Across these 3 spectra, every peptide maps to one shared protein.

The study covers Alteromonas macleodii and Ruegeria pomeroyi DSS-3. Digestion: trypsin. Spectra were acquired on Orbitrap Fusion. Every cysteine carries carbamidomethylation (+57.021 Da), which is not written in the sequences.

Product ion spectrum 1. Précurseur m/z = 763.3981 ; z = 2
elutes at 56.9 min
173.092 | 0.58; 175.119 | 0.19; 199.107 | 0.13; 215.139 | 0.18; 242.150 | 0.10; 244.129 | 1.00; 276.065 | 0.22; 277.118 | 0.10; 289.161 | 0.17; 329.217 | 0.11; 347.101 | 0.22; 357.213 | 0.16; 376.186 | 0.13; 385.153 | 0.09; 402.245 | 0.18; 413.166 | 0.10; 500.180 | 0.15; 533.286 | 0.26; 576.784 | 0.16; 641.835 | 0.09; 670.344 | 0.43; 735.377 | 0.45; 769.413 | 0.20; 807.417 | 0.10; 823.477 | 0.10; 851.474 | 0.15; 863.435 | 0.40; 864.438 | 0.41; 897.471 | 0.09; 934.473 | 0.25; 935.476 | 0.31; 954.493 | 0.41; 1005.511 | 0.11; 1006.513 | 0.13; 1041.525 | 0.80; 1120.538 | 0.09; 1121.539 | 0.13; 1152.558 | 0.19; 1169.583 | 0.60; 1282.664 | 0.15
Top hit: TAALQSGQVHMINR, very strong
Fragment ions:
- b2, 173.092
- y1, 175.119
- int(LQ), 242.150
- b3, 244.129
- y2, 289.161
- a4, 329.217
- b4, 357.213
- y3, 402.245
- y4, 533.286
- y10-NH3++, 576.784
- y11++, 641.835
- y5, 670.344
- y6, 769.413
- y7, 897.471
- y8, 954.493
- y9, 1041.525
- y10-NH3, 1152.558
- y10, 1169.583
- y11, 1282.664
Probably mixed in: EICDAAGAPTAGYAR [z=2] - y7 735.377, y9 863.435, y10 934.473, y11 1005.511, y12 1120.538

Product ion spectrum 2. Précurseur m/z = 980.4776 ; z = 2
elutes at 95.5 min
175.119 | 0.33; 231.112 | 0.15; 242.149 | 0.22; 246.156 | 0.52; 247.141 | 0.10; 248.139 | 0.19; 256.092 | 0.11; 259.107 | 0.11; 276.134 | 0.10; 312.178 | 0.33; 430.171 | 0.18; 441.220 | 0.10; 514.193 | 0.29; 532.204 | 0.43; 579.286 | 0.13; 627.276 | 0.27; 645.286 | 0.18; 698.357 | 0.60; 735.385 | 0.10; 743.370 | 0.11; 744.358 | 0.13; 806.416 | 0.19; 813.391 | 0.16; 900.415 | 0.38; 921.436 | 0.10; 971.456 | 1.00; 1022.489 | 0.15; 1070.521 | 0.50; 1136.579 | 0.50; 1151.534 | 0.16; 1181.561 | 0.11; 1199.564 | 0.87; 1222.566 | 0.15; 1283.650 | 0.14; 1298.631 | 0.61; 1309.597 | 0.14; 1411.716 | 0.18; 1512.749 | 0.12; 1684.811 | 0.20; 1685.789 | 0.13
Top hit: QFGDTLVEVASDGSIEHR, very strong
Fragment ions:
- y1, 175.119
- a2, 248.139
- b2-NH3, 259.107
- b2, 276.134
- y2, 312.178
- b4-H2O, 430.171
- y3, 441.220
- b5-NH3, 532.204
- b6-NH3, 645.286
- y6, 698.357
- b7-H2O, 743.370
- b7-NH3, 744.358
- y7, 813.391
- y8, 900.415
- y9, 971.456
- y10, 1070.521
- y11-H2O, 1181.561
- y11, 1199.564
- y12, 1298.631
- y13, 1411.716
- y16, 1684.811

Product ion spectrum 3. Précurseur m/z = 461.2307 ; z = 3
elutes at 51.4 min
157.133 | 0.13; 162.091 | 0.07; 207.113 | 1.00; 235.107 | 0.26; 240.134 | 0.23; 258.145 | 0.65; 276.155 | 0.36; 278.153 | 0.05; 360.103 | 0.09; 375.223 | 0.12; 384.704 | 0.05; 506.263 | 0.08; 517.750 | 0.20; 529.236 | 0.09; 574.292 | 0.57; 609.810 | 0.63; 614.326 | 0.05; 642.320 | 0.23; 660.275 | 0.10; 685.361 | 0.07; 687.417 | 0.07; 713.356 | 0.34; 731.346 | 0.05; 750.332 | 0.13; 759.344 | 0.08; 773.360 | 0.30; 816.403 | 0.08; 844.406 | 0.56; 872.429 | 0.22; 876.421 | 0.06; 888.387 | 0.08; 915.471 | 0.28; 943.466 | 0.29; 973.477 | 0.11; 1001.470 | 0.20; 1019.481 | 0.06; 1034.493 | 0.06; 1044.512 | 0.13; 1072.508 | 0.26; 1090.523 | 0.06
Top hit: YAINREEMVEK, very strong
Fragment ions:
- a2, 207.113
- b2, 235.107
- y2-H2O, 258.145
- y2, 276.155
- y3, 375.223
- y4, 506.263
- y8++, 517.750
- int(NREE), 529.236
- y9++, 574.292
- y10++, 609.810
- b7, 876.421
- y8, 1034.493

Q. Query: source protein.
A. Peptide/nickel/opine uptake family ABC transporter, periplasmic substrate-binding protein (SPO2995, Q5LP55, Ruegeria pomeroyi).

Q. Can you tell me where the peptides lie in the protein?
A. QFGDTLVEVASDGSIEHR (115-132), TAALQSGQVHMINR (281-294), YAINREEMVEK (342-352).

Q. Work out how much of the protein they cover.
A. A total of 43 of 558 residues (8%).